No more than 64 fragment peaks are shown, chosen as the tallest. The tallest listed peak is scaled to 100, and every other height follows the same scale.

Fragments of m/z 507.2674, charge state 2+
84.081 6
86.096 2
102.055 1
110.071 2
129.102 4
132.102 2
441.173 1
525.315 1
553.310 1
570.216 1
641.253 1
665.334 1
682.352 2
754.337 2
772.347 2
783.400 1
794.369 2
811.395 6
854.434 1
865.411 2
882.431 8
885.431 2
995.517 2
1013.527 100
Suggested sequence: KLSSHEEAL, 99%
Modified residues: none | Error: +1.3 ppm | Share of listed intensity explained: 94% | Bonds covered: 6 of 8 | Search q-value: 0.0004
Marked peaks:
- immonium K-NH3, 84.081
- immonium L/I, 86.096
- immonium E, 102.055
- immonium H, 110.071
- y1, 132.102
- internal-SSHE, 441.173
- a5, 525.315
- b5, 553.310
- b6, 682.352
- y7-H2O, 754.337
- y7, 772.347
- a7, 783.400
- b7-NH3, 794.369
- b7, 811.395
- a8, 854.434
- b8-NH3, 865.411
- b8, 882.431
- y8, 885.431
- p, 1013.527

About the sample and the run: Species: Homo sapiens. Protease treatment was omitted before the peptides were measured. Note that the instrument was Orbitrap Fusion.